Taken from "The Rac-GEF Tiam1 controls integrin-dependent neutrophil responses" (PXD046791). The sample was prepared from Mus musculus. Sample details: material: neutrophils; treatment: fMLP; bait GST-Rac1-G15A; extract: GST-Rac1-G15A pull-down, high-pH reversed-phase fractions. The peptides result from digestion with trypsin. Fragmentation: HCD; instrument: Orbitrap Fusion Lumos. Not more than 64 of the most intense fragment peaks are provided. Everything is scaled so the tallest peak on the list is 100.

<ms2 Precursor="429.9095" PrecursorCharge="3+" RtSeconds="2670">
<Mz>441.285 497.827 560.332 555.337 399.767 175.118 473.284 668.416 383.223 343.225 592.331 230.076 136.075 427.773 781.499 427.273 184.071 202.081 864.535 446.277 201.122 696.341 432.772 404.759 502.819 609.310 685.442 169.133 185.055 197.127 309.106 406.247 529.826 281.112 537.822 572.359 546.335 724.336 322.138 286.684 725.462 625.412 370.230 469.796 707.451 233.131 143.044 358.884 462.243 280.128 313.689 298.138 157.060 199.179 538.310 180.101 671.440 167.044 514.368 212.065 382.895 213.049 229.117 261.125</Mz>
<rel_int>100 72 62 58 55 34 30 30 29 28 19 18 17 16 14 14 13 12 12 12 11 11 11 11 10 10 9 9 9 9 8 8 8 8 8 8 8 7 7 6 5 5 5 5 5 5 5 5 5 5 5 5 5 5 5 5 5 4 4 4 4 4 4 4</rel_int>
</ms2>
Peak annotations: y1 175.118, a2 202.081, b2-H2O 212.065, b2-NH3 213.049, b2 230.076, y4²⁺ 286.684, y5²⁺ 343.225, y6²⁺ 399.767, y3-NH3 427.273, y7-CH4SO²⁺ 441.285, y7²⁺ 473.284, y8-CH4SO²⁺ 497.827, y8²⁺ 529.826, y4-NH3 555.337, y4 572.359, y5-NH3 668.416, y5 685.442, y6-NH3 781.499
First choice: NDIM(+15.99)LLQLRR
Certainty: 99%
Mods: oxidation on M4; Precursor mass error: -4.8 ppm; Share of listed intensity explained: 54%; Cleavages seen: 6 of 9; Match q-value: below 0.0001; Source protein: Cathepsin G (Ctsg, P28293); Position in protein: 107-116; Organism: Mus musculus; Observed mass: 1286.707 Da; Order taken from the database: N1-D2, Q7-R9